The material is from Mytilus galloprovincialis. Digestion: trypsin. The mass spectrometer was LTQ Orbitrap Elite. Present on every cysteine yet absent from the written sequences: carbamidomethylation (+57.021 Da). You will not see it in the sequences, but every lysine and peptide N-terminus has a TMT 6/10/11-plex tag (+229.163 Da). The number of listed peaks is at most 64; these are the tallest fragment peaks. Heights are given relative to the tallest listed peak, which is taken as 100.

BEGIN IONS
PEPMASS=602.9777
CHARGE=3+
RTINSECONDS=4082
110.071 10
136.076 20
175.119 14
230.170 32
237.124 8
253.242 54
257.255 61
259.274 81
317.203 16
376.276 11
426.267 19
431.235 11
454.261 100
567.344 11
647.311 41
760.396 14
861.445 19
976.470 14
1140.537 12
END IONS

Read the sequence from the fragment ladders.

A neutral mass of 1805.911 Da follows from the precursor at m/z 602.9777 with charge 3+.

y ions, from the C-terminus, starting at water plus a proton (19.018):
y1 175.119: +156.101 = R
y3 431.235: +256.116 = a mass that would fit Q + Q
y5 647.311: +216.076 = a gap consistent with D + T, or E + S
y6 760.396: +113.085 = L/I
y7 861.445: +101.049 = T
y8 976.470: +115.025 = D
From the final y ion to the whole peptide (MH+): 830.45 = residues not identified by this step

b ions in order from the N-terminus, measured from a proton (1.007):
b1 317.203: +316.196 = S with the terminal +229.16
b2 454.261: +137.058 = H
b3 567.344: +113.083 = L/I

Given the precursor mass, the b ion at 567.344 and the y ion at 976.470 break bonds that are 264.11 apart: a gap consistent with T + Y

Result: SHL{264.11}DTL{216.076}{256.116}R, incomplete where a mass is shown. Each L may be isoleucine.

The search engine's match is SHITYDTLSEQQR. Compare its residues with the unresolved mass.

TY accounts for the 264.11 gap (calc. 264.111).
SE accounts for the 216.076 gap (calc. 216.075).
QQ accounts for the 256.116 gap (calc. 256.117).
Calculated mass 1805.911 Da; observed 1805.911 Da.

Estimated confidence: 99%
Labelled peaks: y1 at 175.12 | y3 at 431.24 | y5 at 647.31 | y6 at 760.40 | y7 at 861.45 | y8 at 976.47 | b1 at 317.20 | b2 at 454.26 | b3 at 567.34 | a2 at 426.27 | Imm-H at 110.07 | Imm-Y at 136.08 | intact tag at 230.17